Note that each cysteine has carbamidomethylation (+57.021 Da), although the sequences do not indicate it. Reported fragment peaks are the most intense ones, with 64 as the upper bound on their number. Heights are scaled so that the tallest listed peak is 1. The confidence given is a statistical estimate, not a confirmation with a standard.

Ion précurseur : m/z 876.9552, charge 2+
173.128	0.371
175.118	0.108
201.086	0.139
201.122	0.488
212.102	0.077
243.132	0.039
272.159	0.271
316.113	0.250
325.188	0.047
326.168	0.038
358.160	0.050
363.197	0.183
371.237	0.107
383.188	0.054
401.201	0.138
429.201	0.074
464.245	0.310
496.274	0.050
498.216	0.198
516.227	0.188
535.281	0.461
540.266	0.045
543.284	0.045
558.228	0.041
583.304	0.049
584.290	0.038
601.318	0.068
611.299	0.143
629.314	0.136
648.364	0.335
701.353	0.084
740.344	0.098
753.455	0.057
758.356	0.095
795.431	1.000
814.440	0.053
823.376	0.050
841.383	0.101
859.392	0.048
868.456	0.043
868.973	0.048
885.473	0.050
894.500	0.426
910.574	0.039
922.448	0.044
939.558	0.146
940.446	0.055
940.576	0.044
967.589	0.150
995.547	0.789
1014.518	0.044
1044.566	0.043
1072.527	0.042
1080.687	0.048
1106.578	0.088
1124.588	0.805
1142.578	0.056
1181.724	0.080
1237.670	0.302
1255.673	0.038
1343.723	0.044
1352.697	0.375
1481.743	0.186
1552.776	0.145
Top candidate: SLAEDLETVFLATSTR - 99%
Calculated monoisotopic mass: 1751.8941 Da; Share of listed intensity explained: 82%; Measured neutral mass: 1751.896 Da
Ion assignments:
175.12	y1
363.20	y3
464.25	y4
535.28	y5
648.36	y6
795.43	y7
894.50	y8
995.55	y9
1124.59	y10
1237.67	y11
1352.70	y12
1481.74	y13
1552.78	y14
201.12	b2
272.16	b3
401.20	b4
516.23	b5
629.31	b6
758.36	b7
859.39	b8
1106.58	y10-H2O
383.19	b4-H2O
498.22	b5-H2O
611.30	b6-H2O
740.34	b7-H2O
841.38	b8-H2O
173.13	a2
601.32	a6
201.09	int AE
243.13	int LE
316.11	int AED
358.16	int EDL

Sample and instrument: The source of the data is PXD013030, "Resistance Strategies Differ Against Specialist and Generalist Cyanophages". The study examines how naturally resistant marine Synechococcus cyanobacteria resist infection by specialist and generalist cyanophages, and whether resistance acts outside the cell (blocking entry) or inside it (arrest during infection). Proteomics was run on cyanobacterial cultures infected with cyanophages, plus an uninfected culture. The sample: organism: Synechococcus; treatment: cyanophage infection. Digested with trypsin. MS2 spectra: HCD, acquired on Q Exactive.